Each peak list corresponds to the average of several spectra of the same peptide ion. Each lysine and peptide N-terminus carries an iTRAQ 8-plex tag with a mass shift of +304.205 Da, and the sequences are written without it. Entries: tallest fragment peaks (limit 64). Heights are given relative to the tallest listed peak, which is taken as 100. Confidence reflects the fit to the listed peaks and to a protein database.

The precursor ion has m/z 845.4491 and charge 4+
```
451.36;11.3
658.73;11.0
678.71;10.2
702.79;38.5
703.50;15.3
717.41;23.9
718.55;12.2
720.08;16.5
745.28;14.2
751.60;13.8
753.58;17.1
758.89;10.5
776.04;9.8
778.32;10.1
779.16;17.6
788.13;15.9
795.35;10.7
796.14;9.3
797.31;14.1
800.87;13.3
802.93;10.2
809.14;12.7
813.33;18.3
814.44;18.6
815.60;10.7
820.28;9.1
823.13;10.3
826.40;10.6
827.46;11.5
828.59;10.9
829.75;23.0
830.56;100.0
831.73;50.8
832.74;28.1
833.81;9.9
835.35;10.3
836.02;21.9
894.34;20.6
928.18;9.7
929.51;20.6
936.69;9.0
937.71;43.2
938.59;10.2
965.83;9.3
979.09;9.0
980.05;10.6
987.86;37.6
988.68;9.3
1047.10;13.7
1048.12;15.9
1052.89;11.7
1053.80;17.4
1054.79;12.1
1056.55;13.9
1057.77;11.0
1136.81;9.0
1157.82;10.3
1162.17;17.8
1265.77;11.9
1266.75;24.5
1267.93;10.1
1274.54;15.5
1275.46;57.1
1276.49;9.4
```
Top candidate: GLELIPSENFTSVSVM[+15.9949]QAVGSVM[+15.9949]TNK (0.90)
Calculated mass: 3377.7672 Da | Share of listed intensity explained: 41% | Backbone bonds with an ion: 8 of 25 | From protein: Serine hydroxymethyltransferase 1, mitochondrial (SHM1, Q9SZJ5) | Stretches of unproven order: G1-L4, P6-F10, S12-V15, M16-V19, G20-V22, M23-N25
Ion assignments:
m/z 451.36: y1
m/z 702.79: b10^2
m/z 717.41: b4
m/z 718.55: b4 iso1
m/z 751.60: y11^2
m/z 813.33: y4
m/z 830.56: b5
m/z 831.73: b5 iso1
m/z 894.34: y14^2 or y5-H2O
m/z 937.71: y15^2
m/z 987.86: y16^2
m/z 1056.55: y7
m/z 1162.17: b19^2
m/z 1275.46: y21^2

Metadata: The sample analysed here came from Arabidopsis thaliana. Fragmentation method: CID. MS2 resolution: low (0.5 m/z tolerance).